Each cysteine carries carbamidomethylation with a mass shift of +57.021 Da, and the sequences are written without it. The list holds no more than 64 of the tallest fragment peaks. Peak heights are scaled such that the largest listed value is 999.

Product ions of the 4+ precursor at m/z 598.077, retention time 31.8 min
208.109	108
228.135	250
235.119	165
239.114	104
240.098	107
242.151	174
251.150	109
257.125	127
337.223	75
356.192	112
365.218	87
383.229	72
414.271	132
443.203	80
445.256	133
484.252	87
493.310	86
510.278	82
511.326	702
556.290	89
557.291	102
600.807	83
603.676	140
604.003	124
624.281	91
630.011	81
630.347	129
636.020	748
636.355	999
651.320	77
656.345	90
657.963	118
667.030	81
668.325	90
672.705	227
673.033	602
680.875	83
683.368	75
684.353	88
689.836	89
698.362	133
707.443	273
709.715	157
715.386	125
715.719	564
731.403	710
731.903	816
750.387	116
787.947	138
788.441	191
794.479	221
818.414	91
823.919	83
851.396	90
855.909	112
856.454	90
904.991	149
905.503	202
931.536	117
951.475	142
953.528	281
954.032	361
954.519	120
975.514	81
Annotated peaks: y(4) 414.271, y(5) +P 511.326, y(7) +PV 707.443, y(8) +S 794.479, y(9) +H 931.536, y(15)++ 731.403, y(16)++ +L 787.947, y(18)++ +PH 904.991, y(18)+++ 603.676, y(19)++ +P 953.528, y(19)+++ 636.020, b(3) +GGL 228.135, b(4) +Q 356.192, b(5) +Q 484.252, int PPGI 365.218, int PPHL 445.256, y(19)+++ M+1 636.355, y(15)++ M+1 731.903, y(19)++ M+1 954.032
Proposed sequence: GGLQQPPHLPAGPHAHSPVPPGIK (probable, 90%)
Molecular formula: C109H169N33O28
Intensity explained: 52%
Protein match: RNA-binding protein 33 (RBM33, Q96EV2)
Position in protein: 1029-1052
Observed mass: 2388.279 Da

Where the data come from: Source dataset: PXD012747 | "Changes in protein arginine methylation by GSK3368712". Organism(s): Homo sapiens. Digestion was done with trypsin. Fragmentation by HCD.